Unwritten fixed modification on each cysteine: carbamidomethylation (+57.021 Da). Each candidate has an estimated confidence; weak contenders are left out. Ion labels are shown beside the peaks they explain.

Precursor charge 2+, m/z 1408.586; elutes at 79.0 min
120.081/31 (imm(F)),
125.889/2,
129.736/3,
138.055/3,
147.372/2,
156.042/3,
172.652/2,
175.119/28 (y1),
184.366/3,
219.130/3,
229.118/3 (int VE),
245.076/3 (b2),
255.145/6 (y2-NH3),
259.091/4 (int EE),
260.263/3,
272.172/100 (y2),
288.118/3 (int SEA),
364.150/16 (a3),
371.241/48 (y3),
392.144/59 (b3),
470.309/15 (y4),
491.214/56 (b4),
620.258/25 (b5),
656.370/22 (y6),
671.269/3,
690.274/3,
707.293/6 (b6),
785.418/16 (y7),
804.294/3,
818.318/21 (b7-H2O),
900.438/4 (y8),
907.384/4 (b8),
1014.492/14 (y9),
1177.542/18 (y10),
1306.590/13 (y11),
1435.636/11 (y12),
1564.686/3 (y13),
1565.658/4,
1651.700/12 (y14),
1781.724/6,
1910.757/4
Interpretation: [Acetyl]-SDFVESEAEESEEEYNDEGEVVPR [almost certain, 99%]
Mods: acetylation on the N-terminus | Monoisotopic mass: 2815.1468 Da | Intensity explained: 92% | From protein: Transcription elongation factor SPT6 (SUPT6H, Q7KZ85) | Location: 2-25 | Organism: Homo sapiens

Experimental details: Sample from Homo sapiens. Conditions of this sample: material: kidney tissue; method: LC-MS/MS, Q Exactive HF. For digestion, trypsin was used. Fragmentation = HCD.